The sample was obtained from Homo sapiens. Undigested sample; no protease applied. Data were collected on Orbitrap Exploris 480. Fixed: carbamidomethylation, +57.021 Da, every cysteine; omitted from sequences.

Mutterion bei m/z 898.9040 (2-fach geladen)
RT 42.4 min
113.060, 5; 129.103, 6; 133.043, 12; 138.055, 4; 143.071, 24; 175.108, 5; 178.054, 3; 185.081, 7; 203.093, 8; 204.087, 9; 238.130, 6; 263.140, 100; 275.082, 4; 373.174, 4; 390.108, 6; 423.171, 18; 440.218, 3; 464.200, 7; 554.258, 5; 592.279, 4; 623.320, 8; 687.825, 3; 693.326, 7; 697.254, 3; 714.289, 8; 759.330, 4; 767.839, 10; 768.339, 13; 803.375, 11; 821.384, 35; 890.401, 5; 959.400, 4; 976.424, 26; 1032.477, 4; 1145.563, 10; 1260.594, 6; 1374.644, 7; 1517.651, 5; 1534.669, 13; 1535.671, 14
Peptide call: TTCTKTQPNLDNCPF, 99%
Elemental formula: C74H117N21O27S2
Share of listed intensity explained: 78%
Backbone bonds with an ion: 8 of 14
Neutral mass: 1795.793 Da
Stretches of unproven order: T1-K5, P8-N9, P14-F15
Assignments: y2 263.140, b7 821.384, y8 976.424, y3 423.171, b13 M+1 1535.671, b13 1534.669, b13^2 M+1 768.339, C(cam) immonium 133.043, b7-18 803.375, b10 1145.563, b13^2 767.839, PNLDNC internal 714.289, b6 693.326, b12 1374.644, DNC internal 390.108, b11 1260.594, b13-17 1517.651, PNLDN internal 554.258, a2 175.108, b9 1032.477, b13-17^2 759.330, y8-17 959.400, NC internal 275.082, b5 592.279, b12^2 687.825, PNLD internal 440.218